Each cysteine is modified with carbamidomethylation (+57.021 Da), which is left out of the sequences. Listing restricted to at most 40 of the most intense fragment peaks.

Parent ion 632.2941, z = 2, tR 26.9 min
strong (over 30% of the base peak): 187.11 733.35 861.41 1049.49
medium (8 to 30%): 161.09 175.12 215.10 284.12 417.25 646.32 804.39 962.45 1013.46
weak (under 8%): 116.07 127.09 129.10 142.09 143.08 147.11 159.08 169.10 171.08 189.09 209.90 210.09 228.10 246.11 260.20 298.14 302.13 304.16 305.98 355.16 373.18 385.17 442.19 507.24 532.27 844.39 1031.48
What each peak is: [(175.12, "y1"), (304.16, "y2"), (417.25, "y3"), (532.27, "y4"), (646.32, "y5"), (733.35, "y6"), (804.39, "y7"), (861.41, "y8"), (962.45, "y9"), (1049.49, "y10"), (215.10, "b2"), (302.13, "b3"), (1031.48, "y10-H2O"), (284.12, "b3-H2O"), (385.17, "b4-H2O"), (442.19, "b5-H2O"), (187.11, "a2"), (159.08, "internal TG"), (161.09, "internal ST-CO"), (171.08, "internal ST-H2O"), (189.09, "internal ST"), (228.10, "internal STG-H2O"), (246.11, "internal STG")]
Candidate sequences:
- DVSTGASNDLER (99%)
Mods: none; Error: -0.2 ppm; Matched intensity: 86%; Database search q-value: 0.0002; Residues whose order the peaks leave open: D1-V2

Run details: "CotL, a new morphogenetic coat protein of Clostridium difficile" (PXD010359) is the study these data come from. Species: Clostridioides difficile 630. Conditions of this sample: strain: 630; material: spores; extract: total spore proteins, urea 8 M. Protease: trypsin. Recorded with HCD fragmentation (instrument: Q Exactive HF).